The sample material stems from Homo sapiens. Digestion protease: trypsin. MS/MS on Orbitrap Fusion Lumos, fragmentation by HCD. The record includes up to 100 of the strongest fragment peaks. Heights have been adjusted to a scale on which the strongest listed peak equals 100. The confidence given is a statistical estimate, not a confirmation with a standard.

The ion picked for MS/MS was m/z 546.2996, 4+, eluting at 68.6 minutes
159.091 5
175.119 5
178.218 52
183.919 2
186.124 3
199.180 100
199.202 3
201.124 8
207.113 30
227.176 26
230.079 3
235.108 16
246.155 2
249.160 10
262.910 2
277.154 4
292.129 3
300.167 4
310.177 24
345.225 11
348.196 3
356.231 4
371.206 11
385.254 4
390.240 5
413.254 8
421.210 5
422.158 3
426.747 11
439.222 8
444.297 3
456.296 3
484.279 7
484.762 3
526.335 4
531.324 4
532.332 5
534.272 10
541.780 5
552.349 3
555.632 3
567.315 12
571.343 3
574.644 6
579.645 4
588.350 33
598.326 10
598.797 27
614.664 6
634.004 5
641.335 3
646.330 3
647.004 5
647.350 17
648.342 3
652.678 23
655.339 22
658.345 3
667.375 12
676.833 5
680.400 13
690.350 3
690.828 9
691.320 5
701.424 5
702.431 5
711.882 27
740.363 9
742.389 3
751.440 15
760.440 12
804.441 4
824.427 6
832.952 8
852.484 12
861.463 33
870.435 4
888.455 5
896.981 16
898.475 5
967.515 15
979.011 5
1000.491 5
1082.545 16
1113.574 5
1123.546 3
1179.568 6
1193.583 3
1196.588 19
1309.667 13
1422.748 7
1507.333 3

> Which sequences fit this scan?
LIYAGK(+114.04)ILNDDTALKEYK
Est. probability: 99%

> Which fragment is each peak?
199.180 a2, 207.113 internal YA-CO, 227.176 b2, 230.079 internal ND, 235.108 internal YA, 249.160 internal IY-CO, 277.154 internal IY, 292.129 internal YAG, 300.167 internal GK(+114.04), 310.177 y2, 348.196 internal IYA, 356.231 internal K(+114.04)I, 371.206 internal AGK(+114.04), 390.240 b3, 413.254 internal GK(+114.04)I, 421.210 y3-H2O, 426.747 y7^2, 439.222 y3, 526.335 internal GK(+114.04)IL, 534.272 internal YAGK(+114.04), 541.780 y9^2, 555.632 y13^3, 567.315 y4, 574.644 y14^3, 598.326 y15^3, 598.797 y10^2, 646.330 y11-H2O^2, 652.678 y16^3, 655.339 y11^2, 680.400 y5, 711.882 y12^2, 751.440 y6, 760.440 b6, 832.952 y13^2, 852.484 y7, 861.463 y14^2, 896.981 y15^2, 967.515 y8, 1082.545 y9, 1179.568 y10-NH3, 1196.588 y10, 1309.667 y11, 1422.748 y12

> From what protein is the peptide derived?
UV excision repair protein RAD23 homolog B (RAD23B, P54727), residues 46 to 63.

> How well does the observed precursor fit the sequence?
Calculation gives m/z 546.2993, hence an error of +0.5 ppm.

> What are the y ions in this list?
y2, y3, y4, y5, y6, y7, y8, y9, y10, y11, y12, y13, y14, y15 and y16.

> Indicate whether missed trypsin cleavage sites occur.
1 (after K15).